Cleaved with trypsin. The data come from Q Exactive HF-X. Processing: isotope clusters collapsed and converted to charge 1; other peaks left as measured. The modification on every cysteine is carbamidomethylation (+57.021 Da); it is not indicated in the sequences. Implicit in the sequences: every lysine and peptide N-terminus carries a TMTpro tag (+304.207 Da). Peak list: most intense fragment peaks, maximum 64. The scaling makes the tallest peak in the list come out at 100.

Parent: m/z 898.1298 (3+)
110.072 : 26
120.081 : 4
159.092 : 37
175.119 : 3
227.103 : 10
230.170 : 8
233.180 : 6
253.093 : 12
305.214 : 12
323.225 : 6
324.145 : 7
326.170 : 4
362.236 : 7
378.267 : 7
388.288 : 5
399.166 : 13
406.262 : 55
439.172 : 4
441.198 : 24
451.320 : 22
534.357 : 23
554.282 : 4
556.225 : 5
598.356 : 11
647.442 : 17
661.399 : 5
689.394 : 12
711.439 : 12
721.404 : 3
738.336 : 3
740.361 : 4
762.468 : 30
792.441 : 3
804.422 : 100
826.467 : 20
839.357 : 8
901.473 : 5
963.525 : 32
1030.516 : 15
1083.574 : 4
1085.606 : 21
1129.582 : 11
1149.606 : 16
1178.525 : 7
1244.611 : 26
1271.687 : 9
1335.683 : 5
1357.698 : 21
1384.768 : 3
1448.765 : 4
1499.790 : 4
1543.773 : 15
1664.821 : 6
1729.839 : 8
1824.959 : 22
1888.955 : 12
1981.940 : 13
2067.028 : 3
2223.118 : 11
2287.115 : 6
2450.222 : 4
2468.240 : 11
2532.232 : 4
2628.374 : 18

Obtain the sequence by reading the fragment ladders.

The precursor has m/z 898.1298 and charge 3+, which gives a neutral mass of 2691.368 Da.

y ions read from the C-terminal end; the starting point is water plus a proton (19.018):
y1 451.320: +432.302 = K(+304.21)
y2 598.356: +147.036 = M(+15.99)
y3 711.439: +113.083 = L/I
y4 826.467: +115.028 = D
y5 963.525: +137.058 = H
y6 1149.606: +186.081 = W
y7 1335.683: +186.077 = W
y8 1448.765: +113.082 = L/I
y? 1888.955: +440.190 = a gap, left open
y? 2287.115: +398.160 = a gap, left open
Difference between MH+ and the last y ion: 405.26 = T with the terminal +304.21

Beginning at a proton (1.007), read the b ions from the N-terminus:
b1 406.262: +405.255 = T with the terminal +304.21
b3 689.394: +283.132 = a gap consistent with P + W
b4 804.422: +115.028 = D
b5 901.473: +97.051 = P
b6 1030.516: +129.043 = E
b7 1129.582: +99.066 = V
b8 1244.611: +115.029 = D
b9 1357.698: +113.087 = L/I
b10 1543.773: +186.075 = W
b11 1729.839: +186.066 = W
b13 1981.940: +252.101 = a gap consistent with D + H
Delta mass, final b ion to full peptide (MH+ minus water): 692.42 = a gap, left open

The steps fix T[283.132]DPEVDLWWHDLM(+15.99)K, where a mass stands for residues that they leave open. Any L could be I.

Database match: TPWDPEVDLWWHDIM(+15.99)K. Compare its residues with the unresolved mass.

283.132 = PW (calculated 283.132)
The peptide's calculated mass is 2691.365 Da.

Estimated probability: 0.99
Matched peaks: 110.072: imm(H), 159.092: imm(W), 227.103: int PE, 253.093: int HD, 305.214: whole tag, 324.145: int WH, 326.170: int PEV, 378.267: a1+, 399.166: int PWD, 406.262: b1+, 439.172: int WHD, 441.198: int DPEV, 451.320: y1+, 534.357: y2-CH4SO+, 554.282: int PEVDL, 598.356: y2+, 647.442: y3-CH4SO+, 661.399: a3+, 689.394: b3+, 711.439: y3+, 740.361: int PEVDLW, 762.468: y4-CH4SO+, 804.422: b4+, 826.467: y4+, 901.473: b5+, 963.525: y5+, 1030.516: b6+, 1085.606: y6-CH4SO+, 1129.582: b7+, 1149.606: y6+, 1244.611: b8+, 1271.687: y7-CH4SO+, 1335.683: y7+, 1357.698: b9+, 1384.768: y8-CH4SO+, 1448.765: y8+, 1499.790: y9-CH4SO+, 1543.773: b10+, 1729.839: b11+, 1824.959: y12-CH4SO+, 1888.955: y12+, 1981.940: b13+, 2223.118: y15-CH4SO+, 2287.115: y15+